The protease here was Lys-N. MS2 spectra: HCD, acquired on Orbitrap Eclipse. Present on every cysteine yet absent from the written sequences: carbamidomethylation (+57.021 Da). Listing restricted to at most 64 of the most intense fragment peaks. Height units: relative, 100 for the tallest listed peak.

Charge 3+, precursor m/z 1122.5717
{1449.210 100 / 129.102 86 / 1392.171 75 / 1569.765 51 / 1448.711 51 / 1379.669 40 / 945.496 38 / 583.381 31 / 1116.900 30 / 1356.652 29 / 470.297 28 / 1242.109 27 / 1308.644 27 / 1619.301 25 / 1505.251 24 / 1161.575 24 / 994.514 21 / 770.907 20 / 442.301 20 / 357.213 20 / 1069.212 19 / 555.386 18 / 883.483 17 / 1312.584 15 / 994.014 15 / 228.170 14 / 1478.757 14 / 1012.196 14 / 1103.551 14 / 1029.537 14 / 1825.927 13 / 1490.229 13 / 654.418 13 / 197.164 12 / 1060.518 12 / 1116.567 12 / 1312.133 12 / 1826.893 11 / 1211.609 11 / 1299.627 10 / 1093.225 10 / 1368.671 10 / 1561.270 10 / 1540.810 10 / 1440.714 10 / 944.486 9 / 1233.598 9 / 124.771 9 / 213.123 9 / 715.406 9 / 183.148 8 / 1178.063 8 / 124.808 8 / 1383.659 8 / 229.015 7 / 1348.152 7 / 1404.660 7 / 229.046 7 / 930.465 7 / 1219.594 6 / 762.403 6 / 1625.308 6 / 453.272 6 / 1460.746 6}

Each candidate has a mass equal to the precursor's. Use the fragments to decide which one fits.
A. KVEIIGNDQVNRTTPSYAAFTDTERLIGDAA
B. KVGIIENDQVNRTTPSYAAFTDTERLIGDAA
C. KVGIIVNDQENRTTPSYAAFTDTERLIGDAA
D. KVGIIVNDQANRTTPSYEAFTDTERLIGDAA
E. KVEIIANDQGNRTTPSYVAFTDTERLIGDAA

Option E: KVEIIANDQGNRTTPSYVAFTDTERLIGDAA. Per candidate, the matched b and y ions number 18 for A, 12 for B, 12 for C, 12 for D and 27 for E.

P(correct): 99%
Peak identities: 715.41 = y7, 945.50 = y9, 1060.52 = y10, 1161.58 = y11, 1308.64 = y12, 1379.67 = y13, 1478.76 = y14, 1242.11 = y23(2+), 1299.63 = y24(2+), 1356.65 = y25(2+), 1392.17 = y26(2+), 1448.71 = y27(2+), 1505.25 = y28(2+), 1569.77 = y29(2+), 1619.30 = y30(2+), 228.17 = b2, 357.21 = b3, 470.30 = b4, 583.38 = b5, 654.42 = b6, 883.48 = b8, 1540.81 = b14, 770.91 = b14(2+), 944.49 = b17(2+), 994.01 = b18(2+), 1029.54 = b19(2+), 1460.75 = b26(2+), 1233.60 = y23-NH3(2+), 1348.15 = y25-NH3(2+), 1383.66 = y26-NH3(2+), 1561.27 = y29-NH3(2+), 453.27 = b4-NH3, 994.51 = b9-NH3, 762.40 = b14-NH3(2+), 442.30 = a4, 555.39 = a5, 1116.57 = precursor-H2O(3+), 1116.90 = precursor-NH3(3+), 1449.21 = y27(2+) isotope